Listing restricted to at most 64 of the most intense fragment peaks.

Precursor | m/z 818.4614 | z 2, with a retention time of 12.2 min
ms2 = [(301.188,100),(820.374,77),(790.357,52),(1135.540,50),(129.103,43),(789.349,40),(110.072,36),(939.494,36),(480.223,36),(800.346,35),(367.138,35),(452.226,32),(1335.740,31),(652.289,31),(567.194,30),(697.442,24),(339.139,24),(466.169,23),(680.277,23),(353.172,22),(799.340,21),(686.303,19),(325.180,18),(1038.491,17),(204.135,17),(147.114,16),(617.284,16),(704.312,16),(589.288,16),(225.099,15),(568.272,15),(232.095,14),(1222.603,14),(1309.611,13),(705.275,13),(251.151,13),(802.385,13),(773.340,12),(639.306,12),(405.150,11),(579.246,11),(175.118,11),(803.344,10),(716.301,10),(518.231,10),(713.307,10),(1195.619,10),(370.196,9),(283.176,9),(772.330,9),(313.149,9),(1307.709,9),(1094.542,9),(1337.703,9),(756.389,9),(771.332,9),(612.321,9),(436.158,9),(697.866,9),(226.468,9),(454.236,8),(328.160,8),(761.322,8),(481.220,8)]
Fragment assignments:
y1: 147.114
y2: 204.135
y3: 301.188
y10: 939.494
y15^2: 697.866
b7: 697.442
b14: 1335.740
y1-18: 129.103
y3-18: 283.176
First choice: KIAQGAKPGEGGQLPGK
Probability: 0.80
Other contenders: anything else (0.20)
Precursor neutral mass: 1634.908 Da

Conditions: Proteins were subjected to digestion with trypsin. Peptide fragmentation: HCD.